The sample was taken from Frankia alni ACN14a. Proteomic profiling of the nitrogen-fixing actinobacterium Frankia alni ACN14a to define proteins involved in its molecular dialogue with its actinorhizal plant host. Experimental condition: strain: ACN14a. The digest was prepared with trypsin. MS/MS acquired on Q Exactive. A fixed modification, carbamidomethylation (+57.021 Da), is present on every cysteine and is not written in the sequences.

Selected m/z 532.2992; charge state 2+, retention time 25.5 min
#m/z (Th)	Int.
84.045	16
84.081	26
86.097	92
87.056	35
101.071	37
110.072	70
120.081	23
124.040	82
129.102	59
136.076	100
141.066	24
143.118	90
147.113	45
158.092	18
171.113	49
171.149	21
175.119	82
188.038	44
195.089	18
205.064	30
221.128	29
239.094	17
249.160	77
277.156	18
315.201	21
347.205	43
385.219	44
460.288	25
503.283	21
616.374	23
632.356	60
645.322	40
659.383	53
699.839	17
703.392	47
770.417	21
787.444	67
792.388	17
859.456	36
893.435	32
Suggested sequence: LYQQAITAR (confidence 99%)
Formula: C47H78N14O14; Precursor mass error: +1.6 ppm; From protein: Lipoyl synthase (lipA, Q0RFE8); Protein's organism: Frankia alni; Order taken from the database: L1-Y2, Q4-A5, T7-A8
Annotation: {"imm Q-NH3": 84.05, "imm L/I": 86.10, "imm Q": 101.07, "imm Y": 136.08, "y1-NH3": 158.09, "y1": 175.12, "a2": 249.16, "b2": 277.16, "y3": 347.21, "y7-H2O 2+": 385.22, "y4": 460.29, "y6": 659.38, "y7-NH3": 770.42, "y7": 787.44}